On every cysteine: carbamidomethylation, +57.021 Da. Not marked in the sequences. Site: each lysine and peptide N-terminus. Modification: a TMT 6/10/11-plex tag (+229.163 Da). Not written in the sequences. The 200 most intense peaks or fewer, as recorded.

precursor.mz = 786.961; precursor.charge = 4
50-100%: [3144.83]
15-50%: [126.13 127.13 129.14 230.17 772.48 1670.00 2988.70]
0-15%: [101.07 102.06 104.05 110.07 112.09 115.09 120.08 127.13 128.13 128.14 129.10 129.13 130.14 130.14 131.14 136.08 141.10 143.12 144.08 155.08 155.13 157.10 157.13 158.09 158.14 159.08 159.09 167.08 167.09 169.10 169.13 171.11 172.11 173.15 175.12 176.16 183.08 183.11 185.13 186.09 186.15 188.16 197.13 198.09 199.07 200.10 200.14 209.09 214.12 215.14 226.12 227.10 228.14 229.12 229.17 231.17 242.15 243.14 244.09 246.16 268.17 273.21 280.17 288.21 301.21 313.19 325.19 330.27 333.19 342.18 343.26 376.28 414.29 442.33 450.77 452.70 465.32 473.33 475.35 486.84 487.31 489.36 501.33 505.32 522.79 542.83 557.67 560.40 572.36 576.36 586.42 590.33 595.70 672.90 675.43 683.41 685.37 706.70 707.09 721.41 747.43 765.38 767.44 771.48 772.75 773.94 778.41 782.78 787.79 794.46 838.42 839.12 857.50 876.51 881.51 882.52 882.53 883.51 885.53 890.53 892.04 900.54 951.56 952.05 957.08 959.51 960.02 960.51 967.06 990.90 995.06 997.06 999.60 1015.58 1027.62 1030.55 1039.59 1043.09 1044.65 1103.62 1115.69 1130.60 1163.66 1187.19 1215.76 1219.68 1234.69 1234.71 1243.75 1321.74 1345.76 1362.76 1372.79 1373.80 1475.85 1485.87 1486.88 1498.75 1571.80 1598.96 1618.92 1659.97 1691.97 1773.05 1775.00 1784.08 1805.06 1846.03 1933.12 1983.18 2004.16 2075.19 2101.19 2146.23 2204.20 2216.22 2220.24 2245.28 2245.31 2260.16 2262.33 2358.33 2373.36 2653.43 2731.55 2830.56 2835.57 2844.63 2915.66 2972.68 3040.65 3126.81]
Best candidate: no confident match
Measured neutral mass: 3143.815 Da

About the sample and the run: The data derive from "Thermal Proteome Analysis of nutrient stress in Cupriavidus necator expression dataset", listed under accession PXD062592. The sample derives from Cupriavidus necator H16. Sample details: strain: H16; material: cells. Peptides were produced with trypsin as the protease. Analysis was carried out on Q Exactive. Note that fragments of known charge are reported as if singly charged.